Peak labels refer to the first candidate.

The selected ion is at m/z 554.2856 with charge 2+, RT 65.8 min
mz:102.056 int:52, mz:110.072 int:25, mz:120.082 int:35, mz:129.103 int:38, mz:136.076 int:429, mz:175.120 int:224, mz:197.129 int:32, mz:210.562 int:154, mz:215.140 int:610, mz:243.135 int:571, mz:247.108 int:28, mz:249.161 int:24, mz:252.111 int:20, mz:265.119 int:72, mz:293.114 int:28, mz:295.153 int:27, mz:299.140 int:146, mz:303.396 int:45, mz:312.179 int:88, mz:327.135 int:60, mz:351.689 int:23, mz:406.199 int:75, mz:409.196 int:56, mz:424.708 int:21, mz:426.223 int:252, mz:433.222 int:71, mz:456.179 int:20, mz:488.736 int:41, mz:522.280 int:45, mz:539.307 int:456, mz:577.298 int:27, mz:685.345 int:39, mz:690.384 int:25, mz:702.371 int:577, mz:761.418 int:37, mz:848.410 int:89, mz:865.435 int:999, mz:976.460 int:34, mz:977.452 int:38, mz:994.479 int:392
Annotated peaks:
imm. E	102.06
imm. H	110.07
imm. Y	136.08
y1	175.12
a2	215.14
b2	243.14
int NH	252.11
int EY-CO	265.12
int EY	293.11
y2-NH3	295.15
int YY-CO	299.14
y2	312.18
int YY	327.14
y5²⁺	351.69
b3	406.20
y3-NH3	409.20
y6-NH3²⁺	424.71
y3	426.22
y6²⁺	433.22
int EYY	456.18
y7-H2O²⁺	488.74
y4-NH3	522.28
y4	539.31
y5-NH3	685.35
y5	702.37
y6-NH3	848.41
y6	865.44
y7-H2O	976.46
y7-NH3	977.45
y7	994.48
Interpretation: IEYYINHR
Chance of being right: 99%
PTMs: none; Calculated monoisotopic mass: 1106.5509 Da; Precursor mass error: +5.2 ppm; Backbone bonds with an ion: 7 of 7; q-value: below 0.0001; Measured neutral mass: 1106.557 Da; Order not fixed by the main ion series: none

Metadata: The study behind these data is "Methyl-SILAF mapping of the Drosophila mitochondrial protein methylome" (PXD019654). The sample was prepared from Drosophila melanogaster. Digest: trypsin. These are HCD spectra.